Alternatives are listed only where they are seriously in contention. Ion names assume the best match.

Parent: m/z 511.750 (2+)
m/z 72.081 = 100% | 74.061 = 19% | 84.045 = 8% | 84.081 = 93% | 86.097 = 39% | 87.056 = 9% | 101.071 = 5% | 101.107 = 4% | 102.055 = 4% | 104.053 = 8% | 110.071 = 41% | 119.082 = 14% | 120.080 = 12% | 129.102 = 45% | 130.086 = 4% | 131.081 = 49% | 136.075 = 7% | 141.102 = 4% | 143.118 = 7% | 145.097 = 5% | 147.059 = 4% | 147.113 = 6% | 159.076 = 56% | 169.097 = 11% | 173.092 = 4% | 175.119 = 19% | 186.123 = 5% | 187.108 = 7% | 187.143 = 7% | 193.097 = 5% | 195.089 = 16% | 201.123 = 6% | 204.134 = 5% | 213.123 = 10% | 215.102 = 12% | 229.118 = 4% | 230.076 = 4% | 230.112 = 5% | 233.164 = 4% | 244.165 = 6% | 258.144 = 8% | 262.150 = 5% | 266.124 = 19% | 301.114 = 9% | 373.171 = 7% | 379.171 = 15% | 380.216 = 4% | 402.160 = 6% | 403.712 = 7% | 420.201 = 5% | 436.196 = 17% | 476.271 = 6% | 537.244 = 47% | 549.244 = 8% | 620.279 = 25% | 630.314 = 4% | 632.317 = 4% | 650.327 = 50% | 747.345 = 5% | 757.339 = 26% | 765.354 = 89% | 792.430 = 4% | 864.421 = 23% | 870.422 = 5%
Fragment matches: {"immonium V": 72.081, "y_6": 765.354, "b_2": 159.076, "y_5": 650.327, "a_2": 131.081, "y_4": 537.244, "immonium L/I": 86.097, "y_7": 864.421, "immonium T": 74.061, "y_1": 175.119, "y_3": 436.196, "internal VD": 215.102, "b_3": 258.144, "internal VD-CO": 187.108, "b_4": 373.171, "internal DL-CO": 201.123, "y_2": 262.150, "y_6-H2O": 747.345, "internal DL": 229.118, "y_5-H2O": 632.317}
Putative peptide: SAVDLTC[+71.0371]SR, probability 90%
Chemical formula: C40H71N13O16S
Theoretical neutral mass: 1021.4862 Da
Species: Mus musculus
Neutral mass: 1021.485 Da
Order not fixed by the main ion series: S1-A2

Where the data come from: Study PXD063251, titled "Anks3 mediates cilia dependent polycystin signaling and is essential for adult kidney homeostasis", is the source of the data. Source organism: Mus musculus. Conditions of this sample: strain: Pkd1 flox/flox; Pax8rtTA; TetOCre; material: primary kidney cell culture; extract: anti-Anks3 immunoprecipitate, 75 kDa gel band. Proteolysis: trypsin. Instrument: Q Exactive Plus.